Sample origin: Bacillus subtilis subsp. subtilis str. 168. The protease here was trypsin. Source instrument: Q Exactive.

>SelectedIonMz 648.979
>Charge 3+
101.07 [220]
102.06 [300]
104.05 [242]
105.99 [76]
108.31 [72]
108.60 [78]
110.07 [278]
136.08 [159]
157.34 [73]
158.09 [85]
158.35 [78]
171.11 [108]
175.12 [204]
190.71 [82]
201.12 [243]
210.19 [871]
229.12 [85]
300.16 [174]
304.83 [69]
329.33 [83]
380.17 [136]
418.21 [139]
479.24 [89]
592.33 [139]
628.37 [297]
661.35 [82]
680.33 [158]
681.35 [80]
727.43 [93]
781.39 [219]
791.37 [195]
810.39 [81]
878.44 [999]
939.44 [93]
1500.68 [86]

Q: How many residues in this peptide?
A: Length: 17 residues.

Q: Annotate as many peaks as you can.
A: y1 175.12, y3 418.21, y5 680.33, y6 781.39, y7 878.44, b4 380.17, b5 479.24, b6 592.33, b8 810.39, b9 939.44, b7-H2O 661.35, a2 158.09, LS internal 201.12, immonium Q 101.07, immonium E 102.06, immonium M 104.05, immonium H 110.07, immonium Y 136.08

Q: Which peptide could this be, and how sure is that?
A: NAGHVLSMEQPTYVNER
Confidence: 0.99

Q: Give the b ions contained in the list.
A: b4, b5, b6, b8 and b9.